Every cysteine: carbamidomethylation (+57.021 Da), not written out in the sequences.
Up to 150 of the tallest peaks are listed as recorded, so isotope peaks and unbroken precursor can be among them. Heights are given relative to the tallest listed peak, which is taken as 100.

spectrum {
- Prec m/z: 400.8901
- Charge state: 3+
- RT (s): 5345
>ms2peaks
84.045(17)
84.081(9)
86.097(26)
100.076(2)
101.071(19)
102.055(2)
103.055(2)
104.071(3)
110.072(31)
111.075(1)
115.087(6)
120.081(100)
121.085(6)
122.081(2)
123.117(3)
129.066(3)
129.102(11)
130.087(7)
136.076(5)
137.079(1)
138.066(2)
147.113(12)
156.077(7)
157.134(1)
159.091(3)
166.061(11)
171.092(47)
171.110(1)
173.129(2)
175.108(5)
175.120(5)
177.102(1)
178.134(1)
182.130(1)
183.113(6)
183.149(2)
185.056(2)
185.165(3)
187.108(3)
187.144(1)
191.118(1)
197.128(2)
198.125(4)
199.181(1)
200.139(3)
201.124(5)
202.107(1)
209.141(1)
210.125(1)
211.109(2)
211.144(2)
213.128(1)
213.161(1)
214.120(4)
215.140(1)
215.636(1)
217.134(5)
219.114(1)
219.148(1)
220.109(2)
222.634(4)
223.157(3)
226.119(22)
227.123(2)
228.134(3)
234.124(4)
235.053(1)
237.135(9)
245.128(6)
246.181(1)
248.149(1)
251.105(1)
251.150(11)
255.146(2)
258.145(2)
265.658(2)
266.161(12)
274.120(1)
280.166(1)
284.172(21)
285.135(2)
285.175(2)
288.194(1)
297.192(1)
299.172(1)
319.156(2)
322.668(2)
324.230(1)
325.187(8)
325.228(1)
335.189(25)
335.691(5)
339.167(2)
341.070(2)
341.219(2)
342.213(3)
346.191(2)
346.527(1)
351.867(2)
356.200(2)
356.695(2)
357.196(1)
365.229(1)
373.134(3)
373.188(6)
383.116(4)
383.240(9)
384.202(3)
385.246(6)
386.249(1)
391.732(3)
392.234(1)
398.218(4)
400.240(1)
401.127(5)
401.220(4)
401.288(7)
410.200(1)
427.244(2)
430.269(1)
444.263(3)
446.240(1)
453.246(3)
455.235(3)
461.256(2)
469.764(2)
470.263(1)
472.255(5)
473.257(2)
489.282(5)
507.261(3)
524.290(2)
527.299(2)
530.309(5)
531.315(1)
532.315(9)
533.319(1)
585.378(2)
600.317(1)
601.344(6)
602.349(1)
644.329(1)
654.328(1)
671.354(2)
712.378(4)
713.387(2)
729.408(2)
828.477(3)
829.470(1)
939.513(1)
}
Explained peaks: 84.045 = Q-NH3 immonium, 84.081 = K-NH3 immonium, 101.071 = Q immonium, 110.072 = H immonium, 111.075 = H immonium M+1, 120.081 = F immonium, 121.085 = F immonium M+1, 129.102 = y1-H2O, 130.087 = y1-NH3, 147.113 = y1, 217.134 = a2, 245.128 = b2, 265.658 = y4(2+), 266.161 = y2-H2O, 284.172 = y2, 285.175 = y2 M+1, 299.172 = int(VQA), 325.187 = int(PQV), 351.867 = y9(3+), 356.695 = y6-NH3(2+), 357.196 = y6-NH3(2+) M+1, 365.229 = y3-H2O, 373.188 = b3, 383.240 = y3, 384.202 = int(FVH), 444.263 = a4, 446.240 = int(VQAF), 453.246 = int(PQVQ), 472.255 = b4, 473.257 = b4 M+1, 527.299 = y9(2+), 530.309 = y4, 531.315 = y4 M+1, 600.317 = b5, 601.344 = y5, 602.349 = y5 M+1, 654.328 = b6-NH3, 671.354 = b6, 712.378 = y6-NH3, 713.387 = y6-NH3 M+1, 729.408 = y6, 828.477 = y7, 939.513 = y8-NH3
Proposed peptide: FPQVQAFVHK (99%)
Modifications: none | Formula: C58H85N15O13 | Error: +2.8 ppm | Share of listed intensity explained: 47% | Cleavages seen: 9 of 9 | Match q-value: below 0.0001 | Protein match: Selenoprotein F (CELE_Y76B12C.3, Q9N4C6) | Location: 89-98 | Stretches of unproven order: none

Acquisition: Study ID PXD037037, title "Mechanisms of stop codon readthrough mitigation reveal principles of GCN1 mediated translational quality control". The study's record names Caenorhabditis elegans and Homo sapiens. The protein sample was treated with trypsin for digestion. Instrument: Q Exactive HF, HCD.